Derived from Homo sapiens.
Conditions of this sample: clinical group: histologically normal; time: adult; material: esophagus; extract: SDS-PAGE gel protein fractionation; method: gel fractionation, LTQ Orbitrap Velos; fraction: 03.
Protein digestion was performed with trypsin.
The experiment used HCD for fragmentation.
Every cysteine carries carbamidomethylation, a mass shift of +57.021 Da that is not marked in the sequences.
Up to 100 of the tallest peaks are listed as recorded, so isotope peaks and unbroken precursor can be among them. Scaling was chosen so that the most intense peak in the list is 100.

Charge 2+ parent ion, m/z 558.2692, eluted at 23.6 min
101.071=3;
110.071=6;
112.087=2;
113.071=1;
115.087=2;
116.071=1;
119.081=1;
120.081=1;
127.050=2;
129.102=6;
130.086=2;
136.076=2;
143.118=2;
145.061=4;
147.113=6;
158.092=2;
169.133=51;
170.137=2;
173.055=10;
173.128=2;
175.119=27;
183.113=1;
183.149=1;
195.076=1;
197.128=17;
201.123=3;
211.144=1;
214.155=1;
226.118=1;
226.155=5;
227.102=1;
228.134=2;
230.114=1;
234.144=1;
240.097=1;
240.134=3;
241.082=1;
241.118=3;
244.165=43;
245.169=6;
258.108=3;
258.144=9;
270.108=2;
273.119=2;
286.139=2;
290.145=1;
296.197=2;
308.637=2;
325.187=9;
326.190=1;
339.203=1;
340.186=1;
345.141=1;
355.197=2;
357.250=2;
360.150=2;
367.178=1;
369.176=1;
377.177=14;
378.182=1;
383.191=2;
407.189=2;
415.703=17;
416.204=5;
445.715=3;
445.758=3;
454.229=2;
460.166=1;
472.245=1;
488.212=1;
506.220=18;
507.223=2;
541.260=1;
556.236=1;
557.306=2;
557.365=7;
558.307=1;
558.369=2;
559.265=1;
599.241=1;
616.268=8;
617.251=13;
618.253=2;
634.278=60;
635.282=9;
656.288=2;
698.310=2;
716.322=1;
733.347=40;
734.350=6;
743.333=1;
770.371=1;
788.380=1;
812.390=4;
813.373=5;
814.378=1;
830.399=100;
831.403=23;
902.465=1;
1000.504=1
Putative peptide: N(+0.98)GLPVQESDR
Match confidence: 0.99
PTMs: deamidation on N1
Molecular formula: C45H74N14O19
Precursor mass error: -1.5 ppm
Backbone bonds with an ion: 9 of 9
From protein: Myosin-binding protein C, slow-type (MYBPC1, Q00872)
Position in protein: 467-476
Species: Homo sapiens
Peak labels: immonium Q 101.071; immonium R-NH3 112.087; a2 145.061; y1-NH3 158.092; int. PV-CO 169.133; int. PV-CO+i 170.137; b2 173.055; y1 175.119; int. LP-CO 183.149; int. PV 197.128; int. LP 211.144; int. VQ 228.134; int. QE-CO 230.114; int. QE-H2O 240.097; int. QE 258.108; a3 258.144; y2-NH3 273.119; b3 286.139; y2 290.145; y5-H2O(2+) 308.637; int. PVQ 325.187; int. PVQ+i 326.190; int. QES 345.141; a4 355.197; y3-NH3 360.150; y6(2+) 367.178; y3 377.177; y3+i 378.182; b4 383.191; y7-NH3(2+) 407.189; y7(2+) 415.703; y7(2+)+i 416.204; int. PVQE 454.229; int. QESD 460.166; y8(2+) 472.245; y4-H2O 488.212; y4 506.220; y4+i 507.223; int. PVQES 541.260; y5-H2O 616.268; y5-NH3 617.251; y5-NH3+i 618.253; y5 634.278; y5+i 635.282; int. PVQESD 656.288; y6-NH3 716.322; y6 733.347; y6+i 734.350; y7-H2O 812.390; y7-NH3 813.373; y7-NH3+i 814.378; y7 830.399; y7+i 831.403; y9 1000.504